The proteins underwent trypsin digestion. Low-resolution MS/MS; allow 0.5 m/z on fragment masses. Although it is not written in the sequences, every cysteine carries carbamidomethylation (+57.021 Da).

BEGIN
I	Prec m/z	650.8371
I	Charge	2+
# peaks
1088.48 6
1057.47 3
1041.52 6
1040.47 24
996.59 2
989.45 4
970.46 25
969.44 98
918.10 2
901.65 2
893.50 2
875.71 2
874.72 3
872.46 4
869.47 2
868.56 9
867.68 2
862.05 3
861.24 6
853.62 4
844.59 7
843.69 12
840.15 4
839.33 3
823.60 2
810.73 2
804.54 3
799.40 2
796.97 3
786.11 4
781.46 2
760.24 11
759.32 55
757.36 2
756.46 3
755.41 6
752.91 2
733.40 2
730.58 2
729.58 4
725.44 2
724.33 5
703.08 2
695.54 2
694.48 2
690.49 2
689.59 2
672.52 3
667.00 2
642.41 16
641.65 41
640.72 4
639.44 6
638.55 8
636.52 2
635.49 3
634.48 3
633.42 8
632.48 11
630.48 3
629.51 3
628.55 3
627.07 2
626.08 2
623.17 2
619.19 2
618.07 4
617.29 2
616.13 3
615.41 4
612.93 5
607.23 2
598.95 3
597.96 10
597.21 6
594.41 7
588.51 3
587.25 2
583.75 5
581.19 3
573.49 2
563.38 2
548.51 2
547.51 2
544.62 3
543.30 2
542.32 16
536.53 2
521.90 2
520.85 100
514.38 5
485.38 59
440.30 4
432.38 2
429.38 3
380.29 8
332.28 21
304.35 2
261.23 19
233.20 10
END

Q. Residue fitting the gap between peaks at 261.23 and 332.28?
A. The observed gap, 71.05, agrees with the residue mass of alanine (A), 71.04.

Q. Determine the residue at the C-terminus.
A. K, lysine.

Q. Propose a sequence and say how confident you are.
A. IFAPLPCSGNPK
ID confidence: 99%

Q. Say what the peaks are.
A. 233.20 [a2]; 261.23 [b2]; 332.28 [b3]; 429.38 [b4]; 485.38 [y9²⁺]; 514.38 [a5]; 520.85 [y10²⁺]; 542.32 [b5]; 543.30 [b5 13C]; 641.65 [precursor-H2O²⁺]; 759.32 [y7]; 760.24 [y7 13C]; 781.46 [b7-H2O]; 799.40 [b7]; 868.56 [b8-H2O]; 869.47 [b8-H2O 13C]; 872.46 [y8]; 969.44 [y9]; 970.46 [y9 13C]; 1040.47 [y10]; 1041.52 [y10 13C]; 1057.47 [b10]

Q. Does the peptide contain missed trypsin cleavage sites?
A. None present.